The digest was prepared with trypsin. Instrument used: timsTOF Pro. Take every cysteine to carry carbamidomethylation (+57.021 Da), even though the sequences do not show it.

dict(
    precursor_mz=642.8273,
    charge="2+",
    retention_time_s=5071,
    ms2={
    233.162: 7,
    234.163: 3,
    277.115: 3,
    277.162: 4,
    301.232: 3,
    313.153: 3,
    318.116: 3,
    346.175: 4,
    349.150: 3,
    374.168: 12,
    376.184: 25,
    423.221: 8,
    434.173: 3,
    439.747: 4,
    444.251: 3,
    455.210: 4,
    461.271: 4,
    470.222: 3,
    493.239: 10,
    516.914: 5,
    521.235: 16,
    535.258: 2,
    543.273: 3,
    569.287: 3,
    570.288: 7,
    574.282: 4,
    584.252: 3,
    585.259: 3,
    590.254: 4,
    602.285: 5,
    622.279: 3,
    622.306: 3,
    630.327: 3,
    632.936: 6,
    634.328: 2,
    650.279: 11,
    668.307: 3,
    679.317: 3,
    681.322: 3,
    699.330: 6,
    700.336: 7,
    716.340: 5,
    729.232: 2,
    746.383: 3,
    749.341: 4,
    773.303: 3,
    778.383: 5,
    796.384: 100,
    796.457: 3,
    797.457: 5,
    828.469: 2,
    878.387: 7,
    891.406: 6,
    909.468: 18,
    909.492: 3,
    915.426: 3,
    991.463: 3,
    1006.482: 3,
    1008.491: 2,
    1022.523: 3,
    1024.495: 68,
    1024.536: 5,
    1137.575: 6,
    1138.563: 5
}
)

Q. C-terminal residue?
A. Lysine, written K.

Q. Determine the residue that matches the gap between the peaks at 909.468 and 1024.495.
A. gap=115.027; residue=aspartate (D); residue mass=115.027

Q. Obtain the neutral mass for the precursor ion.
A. That works out to 1283.640 Da: (m/z − 1.00728) × 2.

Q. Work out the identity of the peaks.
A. 423.221 (y3 +FEK), 570.288 (y4 +F), 699.330 (y5 +E), 796.384 (y6 +P), 909.468 (y7 +L), 1024.495 (y8 +D), 1137.575 (y9 +I), 569.287 (y9(2+)), 376.184 (b3 +FID), 681.322 (y5-18), 1006.482 (y8-18), 233.162 (a2), 277.115 (internal-EF), 374.168 (internal-PEF), 455.210 (internal-DLPE), 521.235 (internal-PEFF), 650.279 (internal-PEFFE)

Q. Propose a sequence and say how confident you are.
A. FIDLPEFFEK - almost certain, 99%

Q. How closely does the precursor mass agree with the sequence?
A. Calculated m/z 642.8292 implies an error of -2.9 ppm.

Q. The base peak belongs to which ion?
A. m/z 796.384 is due to y6, that is, the last 6 residues (PEFFEK), charge 1+.